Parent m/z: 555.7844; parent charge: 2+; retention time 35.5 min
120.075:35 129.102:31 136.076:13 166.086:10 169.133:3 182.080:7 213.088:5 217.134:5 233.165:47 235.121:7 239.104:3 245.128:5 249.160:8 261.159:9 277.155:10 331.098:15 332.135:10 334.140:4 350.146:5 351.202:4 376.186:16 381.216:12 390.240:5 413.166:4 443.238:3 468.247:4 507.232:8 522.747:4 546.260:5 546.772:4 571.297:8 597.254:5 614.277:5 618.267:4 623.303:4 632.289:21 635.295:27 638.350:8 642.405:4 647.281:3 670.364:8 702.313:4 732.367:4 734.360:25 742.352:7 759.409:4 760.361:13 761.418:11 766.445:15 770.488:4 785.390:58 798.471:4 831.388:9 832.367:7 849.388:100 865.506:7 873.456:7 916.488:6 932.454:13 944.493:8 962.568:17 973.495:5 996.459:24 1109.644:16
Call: HPDPEALKGF (0.90)
Mods: none
Theoretical neutral mass: 1109.5506 Da
Error: +3.3 ppm
Intensity explained: 12%
From protein: Protein LIAT1 (LIAT1, Q6ZQX7)
Taxon: Homo sapiens
What each peak is:
760.361 b7
381.216 y7 2+
761.418 y7
332.135 b3-H2O
166.086 y1
235.121 b2
742.352 b7-H2O
350.146 b3
973.495 y9
732.367 a7
351.202 y3
546.772 parent-H2O 2+
647.281 b6

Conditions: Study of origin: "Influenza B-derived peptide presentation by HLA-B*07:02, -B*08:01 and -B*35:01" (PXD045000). Taxonomy: Homo sapiens. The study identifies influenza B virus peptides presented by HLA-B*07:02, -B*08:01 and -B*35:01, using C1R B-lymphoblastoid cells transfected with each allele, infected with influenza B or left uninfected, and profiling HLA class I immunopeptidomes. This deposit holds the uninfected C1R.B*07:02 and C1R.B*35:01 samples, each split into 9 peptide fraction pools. The sample: strain: C1R.B*35:01; material: B-lymphoblastoid cells; genotype: transfected with HLA-B*35:01; treatment: uninfected; extract: HLA class I peptides immunopurified with W6/32 antibody; fraction: pool 7. Note that the peptides were measured with no protease digestion. Instrument: Q Exactive.